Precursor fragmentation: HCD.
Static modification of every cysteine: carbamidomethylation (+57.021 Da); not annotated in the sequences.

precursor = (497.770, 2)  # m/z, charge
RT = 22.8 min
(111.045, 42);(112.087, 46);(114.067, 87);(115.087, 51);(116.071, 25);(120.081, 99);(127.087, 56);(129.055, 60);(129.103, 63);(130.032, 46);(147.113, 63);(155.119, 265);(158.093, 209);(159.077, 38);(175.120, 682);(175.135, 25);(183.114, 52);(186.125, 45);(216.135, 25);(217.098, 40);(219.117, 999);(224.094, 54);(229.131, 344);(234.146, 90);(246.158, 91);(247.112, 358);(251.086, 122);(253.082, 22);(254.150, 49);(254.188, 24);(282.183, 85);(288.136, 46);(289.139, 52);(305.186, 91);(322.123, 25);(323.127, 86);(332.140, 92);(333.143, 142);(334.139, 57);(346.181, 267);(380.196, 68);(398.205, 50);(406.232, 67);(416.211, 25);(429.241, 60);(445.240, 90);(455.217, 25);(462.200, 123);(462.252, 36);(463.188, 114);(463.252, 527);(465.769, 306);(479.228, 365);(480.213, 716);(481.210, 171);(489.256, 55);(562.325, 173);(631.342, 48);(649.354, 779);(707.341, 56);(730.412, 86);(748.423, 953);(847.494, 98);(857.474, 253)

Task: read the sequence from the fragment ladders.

Precursor (2+) at m/z 497.770: neutral mass 993.525 Da.

The y series is read from the C-terminus and starts from water plus a proton (19.018):
y1 147.113: +128.095 = K
y2 234.146: +87.033 = S
y3 305.186: +71.040 = A
y4 406.232: +101.046 = T
y5 463.252: +57.020 = G
y6 562.325: +99.073 = V
y7 649.354: +87.029 = S
y8 748.423: +99.069 = V
y9 847.494: +99.071 = V
Step from the last y ion to MH+: 147.04 = M(+15.99)

b series, N-terminal end first, starting from the mass of a proton (1.007):
b2 247.112: +246.105 = possibly M(+15.99) + V (order not shown)
b3 346.181: +99.069 = V

Peptide: M[+15.9949]VVSVGTASK | calculated mass: 993.516 Da.

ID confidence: 99%
Matched peaks:
- y1-H2O, 129.103
- y1, 147.113
- GT internal, 159.077
- b2-CH4SO, 183.114
- y2-H2O, 216.135
- a2, 219.117
- y2, 234.146
- b2, 247.112
- b3-CH4SO, 282.183
- y3, 305.186
- b3, 346.181
- y4, 406.232
- y5-H2O, 445.240
- y5, 463.252
- precursor-CH4SO^2, 465.769
- precursor-NH3^2, 489.256
- y6, 562.325
- y7-H2O, 631.342
- y7, 649.354
- y8-H2O, 730.412
- y8, 748.423
- y9, 847.494